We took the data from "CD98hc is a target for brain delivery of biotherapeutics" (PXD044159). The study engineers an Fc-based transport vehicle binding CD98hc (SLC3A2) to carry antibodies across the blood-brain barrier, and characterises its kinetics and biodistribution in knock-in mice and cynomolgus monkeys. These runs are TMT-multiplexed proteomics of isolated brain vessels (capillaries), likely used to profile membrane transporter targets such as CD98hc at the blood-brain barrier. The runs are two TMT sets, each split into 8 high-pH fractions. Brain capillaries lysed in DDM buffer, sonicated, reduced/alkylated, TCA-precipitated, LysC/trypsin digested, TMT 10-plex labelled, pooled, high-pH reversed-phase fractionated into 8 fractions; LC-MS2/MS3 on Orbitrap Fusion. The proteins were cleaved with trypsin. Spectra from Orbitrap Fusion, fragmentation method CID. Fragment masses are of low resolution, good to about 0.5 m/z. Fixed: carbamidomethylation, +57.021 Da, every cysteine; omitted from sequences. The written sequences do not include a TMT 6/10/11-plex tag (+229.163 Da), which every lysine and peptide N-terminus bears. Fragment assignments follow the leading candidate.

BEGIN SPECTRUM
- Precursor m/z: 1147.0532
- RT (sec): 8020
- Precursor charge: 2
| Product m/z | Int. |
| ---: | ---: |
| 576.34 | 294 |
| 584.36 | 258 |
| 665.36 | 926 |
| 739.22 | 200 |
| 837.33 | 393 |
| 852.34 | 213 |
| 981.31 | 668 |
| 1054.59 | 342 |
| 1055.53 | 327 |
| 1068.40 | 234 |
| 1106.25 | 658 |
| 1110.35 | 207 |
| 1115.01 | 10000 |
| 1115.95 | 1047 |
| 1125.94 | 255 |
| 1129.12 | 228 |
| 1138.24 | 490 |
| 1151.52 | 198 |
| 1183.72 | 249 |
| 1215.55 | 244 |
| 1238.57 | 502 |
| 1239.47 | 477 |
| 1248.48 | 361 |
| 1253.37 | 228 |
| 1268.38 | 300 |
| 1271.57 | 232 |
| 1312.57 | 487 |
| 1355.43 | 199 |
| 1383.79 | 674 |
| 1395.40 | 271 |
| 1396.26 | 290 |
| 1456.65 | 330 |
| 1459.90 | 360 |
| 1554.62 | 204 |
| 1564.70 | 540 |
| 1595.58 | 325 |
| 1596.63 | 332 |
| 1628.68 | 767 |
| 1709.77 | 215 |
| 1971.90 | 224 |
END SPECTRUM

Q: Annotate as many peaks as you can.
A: 665.36 = y5 | 837.33 = y7 | 1312.57 = y11 | 1554.62 = y13 | 576.34 = b3 | 739.22 = b4 | 852.34 = b5 | 981.31 = b6 | 1068.40 = b7 | 1215.55 = b8 | 1456.65 = b10 | 1628.68 = b12 | 1971.90 = b15 | 1138.24 = precursor-H2O++

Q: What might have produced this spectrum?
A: MSQYLESM[Oxidation]QIGDTIEFR, probability 0.99

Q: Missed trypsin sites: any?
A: Count: 0.

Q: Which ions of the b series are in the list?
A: b3, b4, b5, b6, b7, b8, b10, b12 and b15.